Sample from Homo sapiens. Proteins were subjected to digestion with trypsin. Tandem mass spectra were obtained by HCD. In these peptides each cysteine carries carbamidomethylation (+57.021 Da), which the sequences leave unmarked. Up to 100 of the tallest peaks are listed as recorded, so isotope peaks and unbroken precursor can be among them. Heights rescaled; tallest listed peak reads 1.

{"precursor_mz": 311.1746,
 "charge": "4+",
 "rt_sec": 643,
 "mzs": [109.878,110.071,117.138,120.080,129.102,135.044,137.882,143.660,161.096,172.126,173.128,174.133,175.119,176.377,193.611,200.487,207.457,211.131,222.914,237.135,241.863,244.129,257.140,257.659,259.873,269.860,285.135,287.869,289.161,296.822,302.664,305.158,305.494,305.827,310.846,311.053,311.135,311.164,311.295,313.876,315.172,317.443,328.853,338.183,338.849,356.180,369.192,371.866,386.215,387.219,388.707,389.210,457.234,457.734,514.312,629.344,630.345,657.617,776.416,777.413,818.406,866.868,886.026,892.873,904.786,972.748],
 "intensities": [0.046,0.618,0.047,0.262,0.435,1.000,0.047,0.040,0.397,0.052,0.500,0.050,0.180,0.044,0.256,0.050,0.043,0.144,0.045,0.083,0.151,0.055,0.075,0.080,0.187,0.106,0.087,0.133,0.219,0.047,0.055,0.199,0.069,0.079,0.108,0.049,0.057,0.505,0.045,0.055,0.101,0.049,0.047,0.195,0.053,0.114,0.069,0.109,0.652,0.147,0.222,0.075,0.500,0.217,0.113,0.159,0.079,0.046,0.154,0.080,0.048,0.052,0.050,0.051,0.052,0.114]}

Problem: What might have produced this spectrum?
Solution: KTVHFDKPNR 99%

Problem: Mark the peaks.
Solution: 175.119 -> y1; 289.161 -> y2; 386.215 -> y3; 193.611 -> y3 2+; 514.312 -> y4; 257.659 -> y4 2+; 629.344 -> y5; 315.172 -> y5 2+; 776.416 -> y6; 388.707 -> y6 2+; 457.234 -> y7 2+; 305.158 -> y7 3+; 338.183 -> y8 3+; 371.866 -> y9 3+; 369.192 -> y3-NH3; 356.180 -> b6-NH3 2+; 237.135 -> internal-VH; 244.129 -> internal-DK; 257.140 -> internal-HF-CO; 285.135 -> internal-HF; 110.071 -> Imm-H; 120.080 -> Imm-F; 305.494 -> y7 3+ iso1; 305.827 -> y7 3+ iso2; 387.219 -> y3 iso1; 389.210 -> y6 2+ iso1; 457.734 -> y7 2+ iso1; 630.345 -> y5 iso1; 777.413 -> y6 iso1

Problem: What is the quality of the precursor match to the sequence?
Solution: That is an error of +1.3 ppm, since the calculated m/z is 311.1742.

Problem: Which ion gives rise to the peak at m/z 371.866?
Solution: Identity of m/z 371.866: y9 3+ - the last 9 residues (TVHFDKPNR), charge 3+.

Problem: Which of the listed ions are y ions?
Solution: y1, y2, y3, y4, y5, y6, y7, y8 and y9.